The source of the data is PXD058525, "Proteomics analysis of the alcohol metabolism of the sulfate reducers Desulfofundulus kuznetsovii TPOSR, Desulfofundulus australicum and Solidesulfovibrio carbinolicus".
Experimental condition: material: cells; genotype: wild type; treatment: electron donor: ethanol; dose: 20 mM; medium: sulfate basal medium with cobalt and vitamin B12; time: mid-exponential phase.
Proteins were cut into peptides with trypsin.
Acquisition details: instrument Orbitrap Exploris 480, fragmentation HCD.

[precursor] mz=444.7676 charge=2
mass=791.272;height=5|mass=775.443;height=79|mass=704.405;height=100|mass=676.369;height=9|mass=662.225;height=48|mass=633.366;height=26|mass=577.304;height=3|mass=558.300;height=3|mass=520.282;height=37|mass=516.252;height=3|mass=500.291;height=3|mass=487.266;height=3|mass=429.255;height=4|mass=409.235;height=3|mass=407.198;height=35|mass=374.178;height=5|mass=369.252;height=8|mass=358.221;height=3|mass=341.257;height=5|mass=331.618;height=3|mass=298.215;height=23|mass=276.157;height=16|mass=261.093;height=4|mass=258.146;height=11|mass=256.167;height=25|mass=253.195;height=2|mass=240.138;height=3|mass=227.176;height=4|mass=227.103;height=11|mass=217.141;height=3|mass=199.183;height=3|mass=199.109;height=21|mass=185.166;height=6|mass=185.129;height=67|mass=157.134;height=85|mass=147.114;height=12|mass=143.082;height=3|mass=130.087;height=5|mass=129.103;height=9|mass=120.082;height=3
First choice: LAALLMEK
Estimated probability: 0.99
Not ruled out: none
Molecular formula: C40H73N9O11S | Calculated mass: 887.5150 Da | Error: +6.3 ppm | Cleavages seen: 7 of 7 | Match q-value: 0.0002 | Measured neutral mass: 887.521 Da | Residues the ladder does not order: none
Assignments: 129.103 (y1-H2O); 130.087 (y1-NH3); 143.082 (internal-AA); 147.114 (y1); 157.134 (a2); 185.129 (b2); 199.183 (internal-LL-CO); 227.176 (internal-LL); 256.167 (b3); 258.146 (y2-H2O); 261.093 (internal-ME); 276.157 (y2); 298.215 (internal-ALL); 341.257 (a4); 369.252 (b4); 374.178 (internal-LME); 407.198 (y3); 429.255 (internal-ALLM); 520.282 (y4); 633.366 (y5); 704.405 (y6); 775.443 (y7)